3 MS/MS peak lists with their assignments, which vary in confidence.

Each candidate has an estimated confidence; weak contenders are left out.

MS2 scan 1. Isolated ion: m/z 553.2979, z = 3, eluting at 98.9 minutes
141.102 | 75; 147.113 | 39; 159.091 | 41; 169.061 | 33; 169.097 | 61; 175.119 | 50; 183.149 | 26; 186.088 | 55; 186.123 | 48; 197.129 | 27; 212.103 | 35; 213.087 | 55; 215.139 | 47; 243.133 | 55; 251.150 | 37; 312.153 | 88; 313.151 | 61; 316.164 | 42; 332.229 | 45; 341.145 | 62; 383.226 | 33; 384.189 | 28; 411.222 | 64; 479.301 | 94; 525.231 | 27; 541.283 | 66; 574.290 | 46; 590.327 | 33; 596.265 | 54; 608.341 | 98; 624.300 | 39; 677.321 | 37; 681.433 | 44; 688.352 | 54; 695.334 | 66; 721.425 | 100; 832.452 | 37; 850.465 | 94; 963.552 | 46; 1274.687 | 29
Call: APNTPDVLEIEFK(cam)K - 80% or APNTPDVLEIEFKK(cam) - 5%
Observed mass: 1656.872 Da
Assigned peaks (top candidate):
141.102 | 75 a2; 147.113 | 39 y1; 159.091 | 41 ?; 169.061 | 33 ?; 169.097 | 61 b2; 175.119 | 50 ?; 183.149 | 26 ?; 186.088 | 55 ?; 186.123 | 48 ?; 197.129 | 27 ?; 212.103 | 35 PN internal; 213.087 | 55 PD internal; 215.139 | 47 LE-CO internal; 243.133 | 55 LE internal; 251.150 | 37 ?; 312.153 | 88 PDV internal; 313.151 | 61 PNT internal; 316.164 | 42 ?; 332.229 | 45 y2; 341.145 | 62 ?; 383.226 | 33 ?; 384.189 | 28 b4; 411.222 | 64 ?; 479.301 | 94 y3; 525.231 | 27 PNTPD internal; 541.283 | 66 ?; 574.290 | 46 ?; 590.327 | 33 y4-H2O; 596.265 | 54 b6; 608.341 | 98 y4; 624.300 | 39 PNTPDV internal; 677.321 | 37 b7-H2O; 681.433 | 44 ?; 688.352 | 54 ?; 695.334 | 66 b7; 721.425 | 100 y5; 832.452 | 37 y6-H2O; 850.465 | 94 y6; 963.552 | 46 y7; 1274.687 | 29 y10

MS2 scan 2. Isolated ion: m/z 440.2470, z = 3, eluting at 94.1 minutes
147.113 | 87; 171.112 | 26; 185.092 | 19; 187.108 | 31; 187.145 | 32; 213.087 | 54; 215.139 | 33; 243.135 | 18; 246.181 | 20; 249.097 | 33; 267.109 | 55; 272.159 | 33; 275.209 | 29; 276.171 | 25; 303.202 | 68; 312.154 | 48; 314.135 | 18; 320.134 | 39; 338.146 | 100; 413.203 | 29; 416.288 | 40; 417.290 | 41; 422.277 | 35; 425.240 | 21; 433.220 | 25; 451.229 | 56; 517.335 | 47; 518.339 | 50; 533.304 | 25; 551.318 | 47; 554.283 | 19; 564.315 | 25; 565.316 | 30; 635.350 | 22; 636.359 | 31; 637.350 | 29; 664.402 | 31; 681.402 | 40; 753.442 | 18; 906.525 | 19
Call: TPDVLEIEFKK - 99%
Error: +0.9 ppm
Cleavages seen: 7 of 10
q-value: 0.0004
Observed mass: 1317.719 Da
Termini: one end was not made by the enzyme
Residues the ladder does not order: T1-D3, L5-E6
Assigned peaks:
147.113 | 87 y1; 171.112 | 26 a2; 185.092 | 19 ?; 187.108 | 31 ?; 187.145 | 32 ?; 213.087 | 54 ?; 215.139 | 33 ?; 243.135 | 18 ?; 246.181 | 20 ?; 249.097 | 33 ?; 267.109 | 55 ?; 272.159 | 33 ?; 275.209 | 29 y2; 276.171 | 25 ?; 303.202 | 68 ?; 312.154 | 48 PDV internal; 314.135 | 18 b3; 320.134 | 39 ?; 338.146 | 100 ?; 413.203 | 29 b4; 416.288 | 40 ?; 417.290 | 41 ?; 422.277 | 35 y3; 425.240 | 21 PDVL internal; 433.220 | 25 ?; 451.229 | 56 ?; 517.335 | 47 ?; 518.339 | 50 ?; 533.304 | 25 y4-H2O; 551.318 | 47 y4; 554.283 | 19 PDVLE internal; 564.315 | 25 ?; 565.316 | 30 ?; 635.350 | 22 ?; 636.359 | 31 ?; 637.350 | 29 ?; 664.402 | 31 y5; 681.402 | 40 ?; 753.442 | 18 ?; 906.525 | 19 y7

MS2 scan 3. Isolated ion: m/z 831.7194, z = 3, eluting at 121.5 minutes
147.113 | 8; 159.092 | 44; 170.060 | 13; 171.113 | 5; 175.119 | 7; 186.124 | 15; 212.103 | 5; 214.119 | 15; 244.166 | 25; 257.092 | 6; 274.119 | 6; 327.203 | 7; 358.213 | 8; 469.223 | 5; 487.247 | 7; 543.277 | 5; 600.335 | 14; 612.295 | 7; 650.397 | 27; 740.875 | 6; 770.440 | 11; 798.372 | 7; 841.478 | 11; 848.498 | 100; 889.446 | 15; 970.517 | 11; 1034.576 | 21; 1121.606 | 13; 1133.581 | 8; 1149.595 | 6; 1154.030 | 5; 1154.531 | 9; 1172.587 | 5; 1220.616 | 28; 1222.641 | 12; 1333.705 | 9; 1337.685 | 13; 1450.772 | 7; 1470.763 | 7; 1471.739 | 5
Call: WSMDENLM(ox)HISYEAGILENPK - 50% or WSM(ox)DENLMHISYEAGILENPK - 50%
Observed mass: 2492.136 Da
Assigned peaks (top candidate):
147.113 | 8 y1; 159.092 | 44 immonium W; 170.060 | 13 ?; 171.113 | 5 ?; 175.119 | 7 ?; 186.124 | 15 ?; 212.103 | 5 ?; 214.119 | 15 ?; 244.166 | 25 y2; 257.092 | 6 ?; 274.119 | 6 b2; 327.203 | 7 ?; 358.213 | 8 y3; 469.223 | 5 ?; 487.247 | 7 y4; 543.277 | 5 ?; 600.335 | 14 y5; 612.295 | 7 ?; 650.397 | 27 ?; 740.875 | 6 ?; 770.440 | 11 y7; 798.372 | 7 ?; 841.478 | 11 y8; 848.498 | 100 ?; 889.446 | 15 ?; 970.517 | 11 y9; 1034.576 | 21 ?; 1121.606 | 13 ?; 1133.581 | 8 y10; 1149.595 | 6 ?; 1154.030 | 5 y20 2+; 1154.531 | 9 y20 2+ isotope; 1172.587 | 5 ?; 1220.616 | 28 y11; 1222.641 | 12 ?; 1333.705 | 9 y12; 1337.685 | 13 ?; 1450.772 | 7 ?; 1470.763 | 7 y13; 1471.739 | 5 ?

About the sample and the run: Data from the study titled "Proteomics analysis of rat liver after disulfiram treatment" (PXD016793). Taxonomy: Rattus norvegicus. Conditions of this sample: strain: Sprague-Dawley; material: liver; treatment: none (standard diet alone); dose: 0 mg/kg body weight; medium: standard diet; time: 12 weeks. The proteins were cleaved with trypsin. Fragmentation: HCD; instrument: Q Exactive.